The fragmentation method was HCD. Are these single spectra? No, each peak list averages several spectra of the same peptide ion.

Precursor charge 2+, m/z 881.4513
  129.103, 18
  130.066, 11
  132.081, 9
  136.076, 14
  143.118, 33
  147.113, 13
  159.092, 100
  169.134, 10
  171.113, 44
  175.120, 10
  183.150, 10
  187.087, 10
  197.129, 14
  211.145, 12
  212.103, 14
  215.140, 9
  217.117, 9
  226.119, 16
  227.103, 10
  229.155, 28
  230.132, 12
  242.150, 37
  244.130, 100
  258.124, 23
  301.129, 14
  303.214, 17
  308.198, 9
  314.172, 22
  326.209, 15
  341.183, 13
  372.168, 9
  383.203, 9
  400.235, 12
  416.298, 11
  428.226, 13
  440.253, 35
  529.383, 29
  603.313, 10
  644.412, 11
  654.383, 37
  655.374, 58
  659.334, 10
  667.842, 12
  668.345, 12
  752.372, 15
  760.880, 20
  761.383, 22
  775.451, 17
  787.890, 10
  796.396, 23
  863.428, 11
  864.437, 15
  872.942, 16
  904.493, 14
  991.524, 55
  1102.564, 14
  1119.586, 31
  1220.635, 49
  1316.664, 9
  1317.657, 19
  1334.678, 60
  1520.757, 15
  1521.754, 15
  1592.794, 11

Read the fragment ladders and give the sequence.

The precursor sits at m/z 881.4513 with charge 2+, so the neutral mass is 1760.888 Da.

Stepping through the y ions from the C-terminus, beginning from water plus a proton (19.018):
y1 147.113: +128.095 = K
y2 303.214: +156.101 = R
y3 416.298: +113.084 = L/I
y4 529.383: +113.085 = L/I
y5 644.412: +115.029 = D
y6 775.451: +131.039 = M
y7 904.493: +129.042 = E
y8 991.524: +87.031 = S
y9 1119.586: +128.062 = Q
y10 1220.635: +101.049 = T
y11 1334.678: +114.043 = N
y12 1520.757: +186.079 = W
MH+ - last y ion: 241.14 = maybe L/I + Q; order not shown

Here is the b series, read from the N-terminus and starting from a proton (1.007):
b2 171.113: +170.106 = maybe A + V, or G + L/I; order not shown
b3 242.150: +71.037 = A
b4 428.226: +186.076 = W

That gives <gap 170.106>AWNTQSEMDLLRK; these steps do not settle the rest. Mass does not tell L from I, so L stands for either.

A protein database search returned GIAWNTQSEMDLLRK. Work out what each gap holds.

The gap of 170.106 is GI, calculated 170.106.
Whole peptide: calculated 1760.888 Da, measured 1760.888.

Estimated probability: 0.99
Assigned peaks: 129.103 y1-H2O; 143.118 a2; 147.113 y1; 159.092 imm(W); 171.113 b2; 230.132 internal AW-CO; 242.150 b3; 258.124 internal AW; 301.129 internal WN; 303.214 y2; 372.168 internal AWN; 400.235 a4; 416.298 y3; 428.226 b4; 529.383 y4; 644.412 y5; 659.334 y11-NH3^2; 667.842 y11^2; 668.345 y11^2 isotope; 752.372 y12-NH3^2; 760.880 y12^2; 761.383 y12^2 isotope; 775.451 y6; 787.890 y13-NH3^2; 796.396 y13^2; 872.942 parent-NH3^2; 904.493 y7; 991.524 y8; 1102.564 y9-NH3; 1119.586 y9; 1220.635 y10; 1316.664 y11-H2O; 1317.657 y11-NH3; 1334.678 y11; 1520.757 y12; 1521.754 y12 isotope